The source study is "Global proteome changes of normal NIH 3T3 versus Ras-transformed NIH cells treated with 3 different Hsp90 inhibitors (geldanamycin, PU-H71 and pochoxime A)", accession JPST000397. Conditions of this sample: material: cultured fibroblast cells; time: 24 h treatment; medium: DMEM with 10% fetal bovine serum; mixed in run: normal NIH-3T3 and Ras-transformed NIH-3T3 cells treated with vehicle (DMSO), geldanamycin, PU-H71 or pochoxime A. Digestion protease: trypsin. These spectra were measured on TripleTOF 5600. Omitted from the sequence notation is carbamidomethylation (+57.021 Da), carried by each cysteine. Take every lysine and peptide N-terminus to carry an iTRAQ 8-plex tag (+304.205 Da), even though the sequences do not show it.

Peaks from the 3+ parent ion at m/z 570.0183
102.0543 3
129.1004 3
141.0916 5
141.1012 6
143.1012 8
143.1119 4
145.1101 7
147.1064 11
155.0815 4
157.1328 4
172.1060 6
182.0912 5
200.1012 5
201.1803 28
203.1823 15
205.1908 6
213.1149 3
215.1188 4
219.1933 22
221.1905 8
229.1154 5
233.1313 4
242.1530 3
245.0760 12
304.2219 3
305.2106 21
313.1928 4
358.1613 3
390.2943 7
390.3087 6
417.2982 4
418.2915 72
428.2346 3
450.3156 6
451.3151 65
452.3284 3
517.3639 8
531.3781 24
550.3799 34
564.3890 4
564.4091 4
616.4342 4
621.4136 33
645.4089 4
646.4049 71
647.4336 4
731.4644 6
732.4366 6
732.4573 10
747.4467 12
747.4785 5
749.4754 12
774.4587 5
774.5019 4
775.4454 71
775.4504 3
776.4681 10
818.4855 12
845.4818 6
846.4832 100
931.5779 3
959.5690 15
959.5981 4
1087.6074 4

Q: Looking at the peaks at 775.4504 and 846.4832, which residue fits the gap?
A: Measured gap 71.0328 versus residue mass 71.0371: a match to alanine (A).

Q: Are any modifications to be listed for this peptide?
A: Modifications to report: none.

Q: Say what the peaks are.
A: 102.0543 immonium E | 172.1060 int(QA-28) | 200.1012 int(QA) | 229.1154 int(LD) | 245.0760 int(DE) | 305.2106 intact tag | 358.1613 int(LDE) | 390.2943 a1 | 418.2915 b1 | 451.3151 y1 | 531.3781 b2 | 550.3799 y2 | 621.4136 y3 | 646.4049 b3 | 731.4644 y4-18 | 732.4573 y4-17 | 747.4467 a4 | 749.4754 y4 | 775.4504 b4 | 818.4855 a5 | 846.4832 b5 | 959.5690 b6 | 1087.6074 b7

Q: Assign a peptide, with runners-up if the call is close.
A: LLDEAIQAVK
ID confidence: 99%
Runners-up: n/a